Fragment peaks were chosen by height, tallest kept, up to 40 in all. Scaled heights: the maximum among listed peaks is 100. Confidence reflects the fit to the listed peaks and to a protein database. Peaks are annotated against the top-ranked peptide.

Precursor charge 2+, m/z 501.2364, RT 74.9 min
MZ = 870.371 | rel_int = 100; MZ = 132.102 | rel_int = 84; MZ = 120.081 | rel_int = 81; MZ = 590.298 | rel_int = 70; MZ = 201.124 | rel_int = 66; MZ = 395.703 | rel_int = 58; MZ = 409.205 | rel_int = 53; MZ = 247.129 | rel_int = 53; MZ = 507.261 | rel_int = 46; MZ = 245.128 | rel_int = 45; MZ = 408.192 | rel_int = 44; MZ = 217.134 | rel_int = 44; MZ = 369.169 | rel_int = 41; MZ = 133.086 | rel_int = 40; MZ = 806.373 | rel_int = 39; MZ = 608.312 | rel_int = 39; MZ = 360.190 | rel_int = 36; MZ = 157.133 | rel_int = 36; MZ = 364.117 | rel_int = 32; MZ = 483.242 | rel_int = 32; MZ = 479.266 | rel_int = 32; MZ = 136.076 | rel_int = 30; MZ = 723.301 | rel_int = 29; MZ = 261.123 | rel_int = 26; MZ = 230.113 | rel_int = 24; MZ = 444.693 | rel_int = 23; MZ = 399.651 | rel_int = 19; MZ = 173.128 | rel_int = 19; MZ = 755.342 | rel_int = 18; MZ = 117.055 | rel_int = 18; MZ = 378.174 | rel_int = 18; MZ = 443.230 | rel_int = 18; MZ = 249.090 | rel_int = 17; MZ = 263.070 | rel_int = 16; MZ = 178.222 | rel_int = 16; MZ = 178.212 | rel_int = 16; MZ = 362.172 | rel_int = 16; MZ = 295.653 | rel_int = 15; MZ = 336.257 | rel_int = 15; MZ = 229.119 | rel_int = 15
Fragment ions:
- 132.102: y1 +I
- 247.129: y2 +D
- 245.128: b2 +FP
- 408.192: b3 +Y
- 507.261: b4 +V
- 608.312: b5 +T
- 755.342: b6 +M[+15.9949]
- 870.371: b7 +D
- 229.119: y2-H2O
- 590.298: b5-H2O
- 806.373: b7-CH4SO
- 217.134: a2
- 479.266: a4
- 173.128: internal-VT-CO
- 201.124: internal-VT
- 249.090: internal-TM[+15.9949]
- 261.123: internal-PY
- 263.070: internal-M[+15.9949]D
- 360.190: internal-PYV
- 364.117: internal-TM[+15.9949]D
- 723.301: internal-PYVTM[+15.9949]D
- 120.081: Imm-F
- 136.076: Imm-Y
Best match: FPYVTM[+15.9949]DI
Conf.: very likely
Alternative assignments: PFYVTM[+15.9949]DI (long shot)
Formula: C47H68N8O14S
Matched intensity: 68%
Protein: Translocation protein SEC63 homolog (SEC63, Q9UGP8)
Location: 442-449
Species: Homo sapiens
Neutral mass: 1000.458 Da
Stretches of unproven order: F1-P2

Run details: Sample organism: Homo sapiens. Protease: none. Acquired on Orbitrap Fusion Lumos with HCD.